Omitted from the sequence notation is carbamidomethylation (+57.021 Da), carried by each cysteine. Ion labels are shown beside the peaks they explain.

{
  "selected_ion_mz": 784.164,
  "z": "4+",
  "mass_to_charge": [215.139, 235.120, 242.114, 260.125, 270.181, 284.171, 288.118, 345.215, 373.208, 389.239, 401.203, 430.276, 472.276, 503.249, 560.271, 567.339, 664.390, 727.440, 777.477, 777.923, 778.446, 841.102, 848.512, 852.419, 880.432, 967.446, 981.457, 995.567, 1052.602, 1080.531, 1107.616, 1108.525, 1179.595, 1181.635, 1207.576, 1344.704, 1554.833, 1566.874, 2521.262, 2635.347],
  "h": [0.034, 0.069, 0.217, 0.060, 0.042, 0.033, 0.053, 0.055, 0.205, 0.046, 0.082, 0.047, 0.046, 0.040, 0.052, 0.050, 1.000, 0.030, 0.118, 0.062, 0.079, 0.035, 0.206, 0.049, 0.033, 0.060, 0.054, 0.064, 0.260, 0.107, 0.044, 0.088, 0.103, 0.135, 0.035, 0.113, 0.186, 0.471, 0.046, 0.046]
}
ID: unknown
Measured neutral mass: 3132.627 Da

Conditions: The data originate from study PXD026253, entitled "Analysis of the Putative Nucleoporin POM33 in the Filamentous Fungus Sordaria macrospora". The sample analysed here came from Sordaria macrospora. Sample details: material: mycelium; medium: biomalt maize medium (BMM), liquid; time: 3 days growth; extract: anti-TagRFP-T pulldown, in-gel tryptic digest. Enzymatic digestion was performed using trypsin. Instrument for these spectra: Q Exactive HF. The software merged each recognised isotope cluster into one peak at charge 1.